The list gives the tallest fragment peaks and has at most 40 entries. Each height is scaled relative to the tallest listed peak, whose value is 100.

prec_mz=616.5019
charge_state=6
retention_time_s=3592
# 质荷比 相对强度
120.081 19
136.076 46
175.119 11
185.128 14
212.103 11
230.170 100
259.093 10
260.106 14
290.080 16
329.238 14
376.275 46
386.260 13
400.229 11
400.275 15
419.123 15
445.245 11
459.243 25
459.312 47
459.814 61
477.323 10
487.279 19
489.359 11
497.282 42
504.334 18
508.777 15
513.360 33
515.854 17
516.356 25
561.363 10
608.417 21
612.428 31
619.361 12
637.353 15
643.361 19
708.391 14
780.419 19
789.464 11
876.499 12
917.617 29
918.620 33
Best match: [+229.1629]-ALNDHHVYLEGTLLK[+229.1629]PNM[+15.9949]VTAGHAC[+57.0215]TK[+229.1629]
Assignment confidence: good, 90%
Elemental formula: C154[13C]12H268N41[15N]3O46S2
Calculated mass: 3692.9739 Da
Matched intensity: 39%
Protein: Fructose-bisphosphate aldolase B (Aldob, Q91Y97)
Residues: 216-242
Residues whose order the peaks leave open: A1-D4, Y8-H23
Annotation: immonium Y 136.076, cleaved tag 230.170, y_1 376.275, b_6(2+) 459.243, y_2-18 459.312, y_2 477.323, b_7(2+) 508.777, y_3 637.353, b_4 643.361, y_4 708.391, b_5 780.419

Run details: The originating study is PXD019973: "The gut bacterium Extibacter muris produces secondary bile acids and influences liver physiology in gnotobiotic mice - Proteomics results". Source species: Mus musculus. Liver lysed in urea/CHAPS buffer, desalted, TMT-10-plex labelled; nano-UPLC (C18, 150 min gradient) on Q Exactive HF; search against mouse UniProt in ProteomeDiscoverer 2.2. Conditions of this sample: material: liver. Protease: trypsin. Instrument used: Q Exactive HF.